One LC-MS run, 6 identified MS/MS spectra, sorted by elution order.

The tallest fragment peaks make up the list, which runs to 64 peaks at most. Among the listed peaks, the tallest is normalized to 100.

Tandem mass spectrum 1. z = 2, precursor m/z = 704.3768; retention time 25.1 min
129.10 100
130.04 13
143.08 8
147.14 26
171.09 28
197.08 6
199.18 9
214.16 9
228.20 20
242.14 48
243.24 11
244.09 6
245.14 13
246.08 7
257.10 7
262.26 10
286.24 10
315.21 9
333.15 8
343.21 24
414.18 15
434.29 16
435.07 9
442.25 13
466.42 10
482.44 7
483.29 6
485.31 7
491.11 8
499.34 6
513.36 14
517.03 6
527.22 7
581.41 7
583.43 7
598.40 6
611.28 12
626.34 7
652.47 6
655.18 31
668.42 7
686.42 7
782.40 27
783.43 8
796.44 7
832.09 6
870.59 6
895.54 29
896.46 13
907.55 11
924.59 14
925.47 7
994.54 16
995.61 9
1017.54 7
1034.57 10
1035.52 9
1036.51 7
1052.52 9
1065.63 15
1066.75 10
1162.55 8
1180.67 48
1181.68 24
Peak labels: 129.10 y1-18, 147.14 y1, 228.20 b2, 245.14 y2-17, 262.26 y2, 315.21 a3 or y3-18, 333.15 y3, 343.21 b3, 414.18 b4, 434.29 y4, 485.31 a5, 513.36 b5, 581.41 y5, 598.40 a6, 626.34 b6, 655.18 y12^2, 668.42 y6, 782.40 y7, 783.43 y7 isotope, 895.54 y8, 896.46 y8 isotope, 994.54 y9, 995.61 y9 isotope, 1065.63 y10, 1066.75 y10 isotope, 1162.55 y11-18, 1180.67 y11, 1181.68 y11 isotope
Possible peptides:
1. VKDAVINSFTADK, probability 99%
Molecular formula: C62H102N16O21
Species: Ruminiclostridium cellulolyticum

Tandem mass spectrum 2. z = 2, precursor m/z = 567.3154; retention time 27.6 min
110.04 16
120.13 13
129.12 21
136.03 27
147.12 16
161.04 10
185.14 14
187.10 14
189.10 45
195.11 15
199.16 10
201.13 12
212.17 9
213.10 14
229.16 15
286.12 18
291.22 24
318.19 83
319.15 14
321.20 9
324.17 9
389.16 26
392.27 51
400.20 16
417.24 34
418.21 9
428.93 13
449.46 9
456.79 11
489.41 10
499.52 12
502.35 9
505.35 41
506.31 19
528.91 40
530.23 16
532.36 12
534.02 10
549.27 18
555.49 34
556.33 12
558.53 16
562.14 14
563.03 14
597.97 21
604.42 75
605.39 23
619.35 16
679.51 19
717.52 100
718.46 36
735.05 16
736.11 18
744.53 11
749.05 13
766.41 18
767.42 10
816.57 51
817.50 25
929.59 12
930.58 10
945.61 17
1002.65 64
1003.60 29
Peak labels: 129.12 y1-18, 147.12 y1, 161.04 a2, 189.10 b2, 291.22 y3, 318.19 b3, 389.16 a4, 392.27 y4, 417.24 b4, 418.21 b4 isotope, 505.35 y5, 530.23 b5, 558.53 prec-18^2, 604.42 y6, 605.39 y6 isotope, 717.52 y7, 718.46 y7 isotope, 816.57 y8, 817.50 y8 isotope, 945.61 y9, 1002.65 y10, 1003.60 y10 isotope
Possible peptides:
1. MGEVIVITSGK, probability 99%
Molecular formula: C49H88N12O16S
Species: Ruminiclostridium cellulolyticum

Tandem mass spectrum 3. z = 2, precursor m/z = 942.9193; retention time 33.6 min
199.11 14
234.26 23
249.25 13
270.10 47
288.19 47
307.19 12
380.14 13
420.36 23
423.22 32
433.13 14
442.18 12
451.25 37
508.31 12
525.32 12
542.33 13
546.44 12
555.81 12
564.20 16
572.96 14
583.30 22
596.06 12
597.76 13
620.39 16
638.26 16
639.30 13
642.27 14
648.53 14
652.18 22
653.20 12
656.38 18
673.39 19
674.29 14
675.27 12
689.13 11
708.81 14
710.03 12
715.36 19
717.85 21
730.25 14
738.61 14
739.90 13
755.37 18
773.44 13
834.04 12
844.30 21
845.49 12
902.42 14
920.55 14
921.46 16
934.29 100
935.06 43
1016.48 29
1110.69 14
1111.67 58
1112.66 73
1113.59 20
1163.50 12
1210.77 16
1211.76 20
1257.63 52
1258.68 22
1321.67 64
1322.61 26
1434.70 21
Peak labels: 234.26 y2, 270.10 b3-18, 288.19 b3, 420.36 y4, 423.22 a4, 451.25 b4, 564.20 b5, 583.30 y5, 717.85 y13^2, 934.29 prec-18^2, 1016.48 y9, 1163.50 y10, 1321.67 y12, 1322.61 y12 isotope, 1434.70 y13
Possible peptides:
1. ASEYIGTM(+15.99)GDNFYSVSK, probability 99%
Molecular formula: C82H121N19O30S
Species: Ruminiclostridium cellulolyticum

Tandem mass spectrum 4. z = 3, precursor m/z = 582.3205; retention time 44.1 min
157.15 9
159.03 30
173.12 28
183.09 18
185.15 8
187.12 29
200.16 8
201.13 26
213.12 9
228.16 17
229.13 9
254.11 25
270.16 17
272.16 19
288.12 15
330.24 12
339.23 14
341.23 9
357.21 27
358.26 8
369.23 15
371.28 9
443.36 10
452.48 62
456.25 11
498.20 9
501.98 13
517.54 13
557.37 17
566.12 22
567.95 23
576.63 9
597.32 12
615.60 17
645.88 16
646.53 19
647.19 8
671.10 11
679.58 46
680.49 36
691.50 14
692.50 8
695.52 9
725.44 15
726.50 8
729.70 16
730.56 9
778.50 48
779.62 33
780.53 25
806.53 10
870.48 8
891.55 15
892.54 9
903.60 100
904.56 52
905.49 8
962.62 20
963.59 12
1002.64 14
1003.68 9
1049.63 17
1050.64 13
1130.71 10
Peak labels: 159.03 a2, 187.12 b2, 270.16 b3-18, 288.12 b3, 369.23 b4-18, 452.48 y8^2, 498.20 b5-18, 501.98 y9^2, 566.12 y10^2, 576.63 prec-18^3, 615.60 y11^2, 679.58 y12^2, 691.50 y6, 692.50 y6 isotope, 725.44 b7-18, 729.70 y13^2, 806.53 y7, 903.60 y8, 904.56 y8 isotope, 1002.64 y9, 1003.68 y9 isotope, 1130.71 y10
Possible peptides:
1. GETVEVQVPDGVLKFK, probability 99%
Molecular formula: C79H129N19O25
Species: Ruminiclostridium cellulolyticum

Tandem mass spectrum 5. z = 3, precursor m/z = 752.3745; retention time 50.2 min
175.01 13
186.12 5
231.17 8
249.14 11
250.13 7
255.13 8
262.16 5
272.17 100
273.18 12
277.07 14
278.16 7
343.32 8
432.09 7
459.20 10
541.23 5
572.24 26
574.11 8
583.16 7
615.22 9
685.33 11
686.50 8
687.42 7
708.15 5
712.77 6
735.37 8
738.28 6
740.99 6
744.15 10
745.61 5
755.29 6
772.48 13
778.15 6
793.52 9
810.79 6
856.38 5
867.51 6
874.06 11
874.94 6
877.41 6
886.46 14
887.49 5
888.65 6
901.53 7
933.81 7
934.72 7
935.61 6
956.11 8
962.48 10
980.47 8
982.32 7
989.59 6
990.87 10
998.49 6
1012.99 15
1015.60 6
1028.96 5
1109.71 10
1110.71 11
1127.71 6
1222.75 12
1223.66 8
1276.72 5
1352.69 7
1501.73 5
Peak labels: 175.01 y1, 249.14 a2, 255.13 y2-17, 272.17 y2, 277.07 b2, 343.32 y6^2, 572.24 y5, 685.33 y6, 755.29 y7-17, 772.48 y7, 877.41 y15^2, 886.46 y8, 887.49 y8 isotope, 962.48 b8-18, 980.47 b8, 1015.60 y9, 1352.69 b11-17, 1501.73 y13
Possible peptides:
1. EFLINHPEFLENSLNADPR, probability 99%
Molecular formula: C101H151N27O32
Species: Ruminiclostridium cellulolyticum

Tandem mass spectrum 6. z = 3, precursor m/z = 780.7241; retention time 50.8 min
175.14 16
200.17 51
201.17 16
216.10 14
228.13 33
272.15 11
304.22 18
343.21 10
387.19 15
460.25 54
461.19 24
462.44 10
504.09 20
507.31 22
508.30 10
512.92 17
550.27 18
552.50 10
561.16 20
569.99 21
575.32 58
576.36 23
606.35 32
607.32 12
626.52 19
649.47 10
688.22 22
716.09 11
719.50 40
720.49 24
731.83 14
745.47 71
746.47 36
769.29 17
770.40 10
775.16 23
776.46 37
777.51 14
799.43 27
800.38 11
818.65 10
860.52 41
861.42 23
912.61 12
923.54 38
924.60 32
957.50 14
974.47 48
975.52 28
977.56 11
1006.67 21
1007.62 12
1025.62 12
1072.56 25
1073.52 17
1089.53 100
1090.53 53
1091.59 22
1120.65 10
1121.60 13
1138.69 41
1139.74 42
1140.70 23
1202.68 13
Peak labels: 175.14 y1, 200.17 a2, 228.13 b2, 304.22 y2, 460.25 y4, 507.31 b5, 508.30 b5 isotope, 512.92 b10^2, 569.99 b11^2, 575.32 y5, 576.36 y5 isotope, 606.35 b6, 607.32 b6 isotope, 626.52 b12^2, 719.50 b7, 720.49 b7 isotope, 745.47 y7, 746.47 y7 isotope, 776.46 b8, 777.51 b8 isotope, 860.52 y8, 861.42 y8 isotope, 923.54 b9, 957.50 y9-17, 974.47 y9, 975.52 y9 isotope, 1006.67 b10-18, 1089.53 y10, 1090.53 y10 isotope, 1120.65 b11-18, 1138.69 b11, 1202.68 y11
Possible peptides:
1. NLAAHVIGFTNIDNDGLDGVER, probability 99%
Molecular formula: C100H158N30O35
Species: Ruminiclostridium cellulolyticum

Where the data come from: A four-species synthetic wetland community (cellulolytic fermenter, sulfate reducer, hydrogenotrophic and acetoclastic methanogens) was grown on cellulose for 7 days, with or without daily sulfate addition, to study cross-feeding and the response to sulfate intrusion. Digestion was done with trypsin. Run on LTQ Orbitrap Elite, fragmented with HCD. Fragment tolerance: 0.5 m/z.